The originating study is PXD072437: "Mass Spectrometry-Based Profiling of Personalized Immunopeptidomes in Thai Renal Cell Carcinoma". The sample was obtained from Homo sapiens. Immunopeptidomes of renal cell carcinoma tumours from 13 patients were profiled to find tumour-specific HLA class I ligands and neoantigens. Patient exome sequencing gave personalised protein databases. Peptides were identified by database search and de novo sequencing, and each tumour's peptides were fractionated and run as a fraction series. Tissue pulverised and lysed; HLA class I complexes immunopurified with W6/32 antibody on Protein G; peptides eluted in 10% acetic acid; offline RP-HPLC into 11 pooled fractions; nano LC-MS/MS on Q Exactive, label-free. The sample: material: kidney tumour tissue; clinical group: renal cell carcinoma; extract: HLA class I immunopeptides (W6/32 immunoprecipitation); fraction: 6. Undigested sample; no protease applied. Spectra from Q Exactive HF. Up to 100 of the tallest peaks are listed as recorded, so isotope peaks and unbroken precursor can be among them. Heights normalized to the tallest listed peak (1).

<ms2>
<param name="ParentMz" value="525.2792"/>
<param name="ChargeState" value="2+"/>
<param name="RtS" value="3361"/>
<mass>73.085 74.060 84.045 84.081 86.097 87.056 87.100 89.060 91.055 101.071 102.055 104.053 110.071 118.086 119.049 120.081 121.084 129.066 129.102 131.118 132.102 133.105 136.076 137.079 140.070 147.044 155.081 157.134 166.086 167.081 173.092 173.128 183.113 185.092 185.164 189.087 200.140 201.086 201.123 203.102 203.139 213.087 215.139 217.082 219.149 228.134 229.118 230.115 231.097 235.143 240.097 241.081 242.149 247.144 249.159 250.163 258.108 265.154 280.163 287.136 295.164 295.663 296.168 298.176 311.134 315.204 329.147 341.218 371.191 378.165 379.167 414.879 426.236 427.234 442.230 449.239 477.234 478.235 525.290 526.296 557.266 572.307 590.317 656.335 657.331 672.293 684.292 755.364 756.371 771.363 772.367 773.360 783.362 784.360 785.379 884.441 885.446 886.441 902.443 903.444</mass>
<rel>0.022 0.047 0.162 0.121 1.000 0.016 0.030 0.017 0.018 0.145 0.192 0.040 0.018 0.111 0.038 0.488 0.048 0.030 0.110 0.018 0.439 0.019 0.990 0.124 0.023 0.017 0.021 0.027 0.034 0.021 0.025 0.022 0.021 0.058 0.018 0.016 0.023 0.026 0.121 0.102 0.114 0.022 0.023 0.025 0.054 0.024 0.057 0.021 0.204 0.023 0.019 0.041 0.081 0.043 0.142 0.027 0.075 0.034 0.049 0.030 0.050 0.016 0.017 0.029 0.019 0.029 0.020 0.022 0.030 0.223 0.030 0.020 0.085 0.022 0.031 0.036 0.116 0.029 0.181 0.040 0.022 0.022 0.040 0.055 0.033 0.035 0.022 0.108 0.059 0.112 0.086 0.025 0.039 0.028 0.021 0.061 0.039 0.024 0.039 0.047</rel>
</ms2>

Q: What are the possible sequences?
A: TEFVIQEAL (99%)

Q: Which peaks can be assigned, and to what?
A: 74.060 (a1); 84.045 (imm(E-18)); 86.097 (imm(L/I)); 87.100 (imm(L/I)+i); 101.071 (imm(Q)); 102.055 (imm(E)); 120.081 (imm(F)); 121.084 (imm(F)+i); 132.102 (y1); 133.105 (y1+i); 203.102 (a2); 203.139 (y2); 213.087 (b2-18); 231.097 (b2); 311.134 (int QEA-18); 329.147 (int QEA); 341.218 (int VIQ); 371.191 (int IQE); 378.165 (b3); 379.167 (b3+i); 442.230 (y4-18); 449.239 (a4); 477.234 (b4); 478.235 (b4+i); 572.307 (b5-18); 590.317 (b5)

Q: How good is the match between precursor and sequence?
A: Compared with the calculated m/z (525.2793), the error amounts to -0.2 ppm.